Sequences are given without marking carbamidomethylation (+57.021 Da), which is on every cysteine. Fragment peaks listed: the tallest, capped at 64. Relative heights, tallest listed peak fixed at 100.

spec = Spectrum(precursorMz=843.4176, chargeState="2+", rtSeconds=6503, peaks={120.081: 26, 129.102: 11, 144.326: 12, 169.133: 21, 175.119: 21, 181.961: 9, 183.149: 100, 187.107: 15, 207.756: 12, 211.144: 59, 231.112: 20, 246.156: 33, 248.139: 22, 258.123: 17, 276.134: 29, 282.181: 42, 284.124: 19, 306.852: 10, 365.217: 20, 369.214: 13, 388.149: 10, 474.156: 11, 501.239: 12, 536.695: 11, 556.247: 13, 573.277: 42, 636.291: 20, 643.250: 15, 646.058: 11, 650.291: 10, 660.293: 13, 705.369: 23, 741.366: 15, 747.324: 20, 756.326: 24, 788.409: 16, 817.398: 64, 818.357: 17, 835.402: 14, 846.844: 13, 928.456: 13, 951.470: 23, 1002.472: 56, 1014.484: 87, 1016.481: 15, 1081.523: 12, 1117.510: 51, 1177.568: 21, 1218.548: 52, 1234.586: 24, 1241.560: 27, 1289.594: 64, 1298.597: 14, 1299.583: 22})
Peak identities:
175.119  y1
573.277  y4
817.398  y6
1002.472  y8
1117.510  y9
1218.548  y10
1289.594  y11
187.107  b2
741.366  b8
556.247  y4-NH3
636.291  y11-H2O++
282.181  int(PIA)
120.081  imm. F
ID: SVPIATN(+0.98)GQPFPWDR (firm)
PTMs: deamidation on N7
Molecular formula: C77H112N20O23
Calculated monoisotopic mass: 1684.8209 Da
Precursor error: -0.2 ppm
Intensity explained: 35%
Backbone bonds with an ion: 9 of 14
Protein match: Aminopeptidase (ERAP1, A0A671WWW6)
Protein positions: 30-44
Protein's organism: Sparus aurata
Precursor neutral mass: 1684.821 Da
Residues the ladder does not order: S1-V2, P3-I4, P10-F11, P12-D14

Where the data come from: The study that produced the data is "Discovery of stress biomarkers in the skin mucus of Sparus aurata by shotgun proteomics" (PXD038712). Organism of origin: Sparus aurata. The proteins underwent trypsin digestion. Which instrument? Q Exactive.